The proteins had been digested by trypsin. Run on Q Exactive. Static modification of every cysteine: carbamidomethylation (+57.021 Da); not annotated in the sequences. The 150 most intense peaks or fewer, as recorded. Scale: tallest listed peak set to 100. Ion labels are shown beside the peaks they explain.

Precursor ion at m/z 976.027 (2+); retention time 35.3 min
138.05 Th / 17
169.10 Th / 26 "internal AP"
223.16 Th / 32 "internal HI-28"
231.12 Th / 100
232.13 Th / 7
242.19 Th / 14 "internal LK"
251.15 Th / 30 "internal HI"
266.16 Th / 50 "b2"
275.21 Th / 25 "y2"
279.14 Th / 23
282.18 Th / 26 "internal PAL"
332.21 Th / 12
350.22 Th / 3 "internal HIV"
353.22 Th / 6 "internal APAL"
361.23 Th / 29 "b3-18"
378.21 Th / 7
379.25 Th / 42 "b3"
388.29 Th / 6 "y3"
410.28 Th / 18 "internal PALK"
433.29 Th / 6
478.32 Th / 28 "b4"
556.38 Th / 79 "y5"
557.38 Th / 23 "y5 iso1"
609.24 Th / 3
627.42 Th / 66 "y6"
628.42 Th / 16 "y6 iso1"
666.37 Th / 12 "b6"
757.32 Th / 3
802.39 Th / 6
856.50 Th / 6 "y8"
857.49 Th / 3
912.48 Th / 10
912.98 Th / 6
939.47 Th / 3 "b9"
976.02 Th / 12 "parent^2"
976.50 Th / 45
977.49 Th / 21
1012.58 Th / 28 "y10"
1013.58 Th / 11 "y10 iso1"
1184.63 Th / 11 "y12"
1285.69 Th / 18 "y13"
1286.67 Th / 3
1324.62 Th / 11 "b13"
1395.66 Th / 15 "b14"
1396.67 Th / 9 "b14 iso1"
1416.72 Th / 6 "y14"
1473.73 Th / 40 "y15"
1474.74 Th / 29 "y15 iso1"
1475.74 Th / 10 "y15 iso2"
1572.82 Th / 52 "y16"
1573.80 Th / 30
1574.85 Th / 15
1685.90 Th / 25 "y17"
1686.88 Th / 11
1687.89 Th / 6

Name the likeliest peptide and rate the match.
1) KHIVGMTGDGVNDAPALKK, near certain

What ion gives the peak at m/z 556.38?
The annotation at m/z 556.38 is y5, which stands for the last 5 residues (PALKK), charge 1+.

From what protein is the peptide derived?
ATPase 2, plasma membrane-type (AHA2, P19456), residues 580 to 598; number of other genes with the same peptide: 9.

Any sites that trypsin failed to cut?
The count is 2, after K1 and K18.